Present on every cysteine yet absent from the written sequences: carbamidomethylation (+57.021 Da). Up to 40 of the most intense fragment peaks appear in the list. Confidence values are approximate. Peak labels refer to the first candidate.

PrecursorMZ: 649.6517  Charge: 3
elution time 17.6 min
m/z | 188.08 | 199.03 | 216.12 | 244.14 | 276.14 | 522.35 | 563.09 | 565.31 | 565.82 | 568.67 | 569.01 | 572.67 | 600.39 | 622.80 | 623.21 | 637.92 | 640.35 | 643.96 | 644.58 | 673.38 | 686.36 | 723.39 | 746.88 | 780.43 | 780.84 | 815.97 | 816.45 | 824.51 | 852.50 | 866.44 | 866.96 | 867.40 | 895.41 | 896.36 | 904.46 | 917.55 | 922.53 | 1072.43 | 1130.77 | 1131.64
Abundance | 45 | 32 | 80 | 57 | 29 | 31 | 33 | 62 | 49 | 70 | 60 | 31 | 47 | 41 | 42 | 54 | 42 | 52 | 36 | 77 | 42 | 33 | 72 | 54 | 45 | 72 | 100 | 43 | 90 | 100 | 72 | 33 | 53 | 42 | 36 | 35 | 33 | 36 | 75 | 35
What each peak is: [(188.08, "a(2)"), (216.12, "b(2)"), (276.14, "y(2)"), (565.82, "y(10) 2+"), (643.96, "precursor-H2O 3+"), (780.43, "y(13) 2+"), (815.97, "y(14) 2+"), (866.44, "y(15) 2+"), (1130.77, "y(10)"), (1131.64, "y(10) 13C")]
Top hit: NTTADQWPHHLVAAEEK
Confidence: 0.90
Modified residues: none; Formula: C85H127N25O28; Precursor error: +2.6 ppm; Bond coverage: 5 of 16; Neutral mass: 1945.933 Da; Stretches of unproven order: N1-T2, D5-W7, P8-E15, E16-K17

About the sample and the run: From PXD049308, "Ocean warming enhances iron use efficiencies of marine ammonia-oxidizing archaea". Organism(s): Nitrosopumilus maritimus SCM1. Conditions of this sample: strain: SCM1; material: whole cells; medium: trace metal clean medium with 1 mM ammonia. The sample was digested using trypsin. The peptides were measured on Orbitrap Fusion. The fragment scans are low resolution (about ±0.5 m/z).